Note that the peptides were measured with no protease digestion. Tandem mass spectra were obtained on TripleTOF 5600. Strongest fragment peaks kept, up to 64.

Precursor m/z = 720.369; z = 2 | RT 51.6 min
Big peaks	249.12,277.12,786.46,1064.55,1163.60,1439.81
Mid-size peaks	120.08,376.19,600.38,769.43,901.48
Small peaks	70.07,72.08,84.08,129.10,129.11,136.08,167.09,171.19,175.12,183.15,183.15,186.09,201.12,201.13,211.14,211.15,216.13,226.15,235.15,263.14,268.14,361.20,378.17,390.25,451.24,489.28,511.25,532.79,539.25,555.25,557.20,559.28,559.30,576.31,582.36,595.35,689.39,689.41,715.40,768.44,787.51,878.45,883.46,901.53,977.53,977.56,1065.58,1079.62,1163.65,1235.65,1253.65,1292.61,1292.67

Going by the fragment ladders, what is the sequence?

The precursor is at m/z 720.369, its charge is 2+, and its neutral mass is 1438.723 Da.

Start at 19.018 (water plus a proton) and follow the y series from the C-terminus:
y2 361.20: +342.18 = possibly R + W
y3 489.28: +128.08 = K
y4 576.31: +87.03 = S
y5 689.41: +113.10 = L/I
y6 786.46: +97.05 = P
y7 901.48: +115.02 = D
y8 1064.55: +163.07 = Y
y9 1163.60: +99.05 = V
Interval from the last y ion to the full peptide (MH+): 276.13 = possibly E + F, or L/I + Y

From a start of one proton (1.007), the b ions read from the N-terminal end:
b2 277.12: +276.11 = possibly E + F
b3 376.19: +99.07 = V
b4 539.25: +163.06 = Y
b? 1235.65: +696.40 = residues left unassigned
From the last b ion to the whole peptide (MH+ - H2O): 186.07 = W

b 1235.65 plus y 361.20 differs from the neutral mass plus two protons by 156.11 = R

What the steps support is [276.11 Da]VYDPLSKRW; they leave the rest open. L stands for leucine or isoleucine, which have the same mass.

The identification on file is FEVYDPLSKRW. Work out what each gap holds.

The gap of 276.11 is FE, calculated 276.111.
The peptide's calculated mass is 1438.725 Da.

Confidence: very strong
Peaks accounted for:
imm(F): 120.08
imm(Y): 136.08
int(LS): 201.12
int(PL): 211.14
int(SK): 216.13
a2: 249.12
int(VY): 263.14
b2: 277.12
y2: 361.20
b3: 376.19
int(VYD): 378.17
y7^2: 451.24
y3: 489.28
a4: 511.25
y8^2: 532.79
b4: 539.25
y4-NH3: 559.30
y4: 576.31
y5: 689.41
y6-H2O: 768.44
y6-NH3: 769.43
y6: 786.46
y7-H2O: 883.46
y7: 901.48
y8: 1064.55
y9: 1163.60
b10: 1235.65
y10: 1292.67